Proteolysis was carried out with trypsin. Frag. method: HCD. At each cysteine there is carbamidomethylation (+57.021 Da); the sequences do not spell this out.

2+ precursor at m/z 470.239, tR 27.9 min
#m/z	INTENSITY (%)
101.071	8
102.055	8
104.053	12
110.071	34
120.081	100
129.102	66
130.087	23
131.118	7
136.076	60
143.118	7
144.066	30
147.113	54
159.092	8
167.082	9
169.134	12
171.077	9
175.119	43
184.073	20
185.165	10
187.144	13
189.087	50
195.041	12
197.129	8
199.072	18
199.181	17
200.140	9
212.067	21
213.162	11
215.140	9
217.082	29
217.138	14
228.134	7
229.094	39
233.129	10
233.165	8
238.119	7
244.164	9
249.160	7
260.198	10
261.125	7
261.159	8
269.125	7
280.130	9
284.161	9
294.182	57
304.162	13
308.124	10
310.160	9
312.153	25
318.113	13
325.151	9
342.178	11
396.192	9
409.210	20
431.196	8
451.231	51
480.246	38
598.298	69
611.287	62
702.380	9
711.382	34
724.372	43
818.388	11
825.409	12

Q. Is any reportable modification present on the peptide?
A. No.

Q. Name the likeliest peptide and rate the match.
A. NNLFFER (firm, 99%)

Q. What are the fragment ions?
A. 102.06 -> E immonium | 120.08 -> F immonium | 175.12 -> y1 | 212.07 -> b2-NH3 | 229.09 -> b2 | 304.16 -> y2 | 325.15 -> b3-NH3 | 342.18 -> b3 | 451.23 -> y3 | 598.30 -> y4 | 711.38 -> y5
Another precursor seems to contribute: DTLMADFK (2+), giving 147.11 -> y1 | 217.08 -> b2 | 294.18 -> y2 | 409.21 -> y3 | 480.25 -> y4 | 611.29 -> y5 | 724.37 -> y6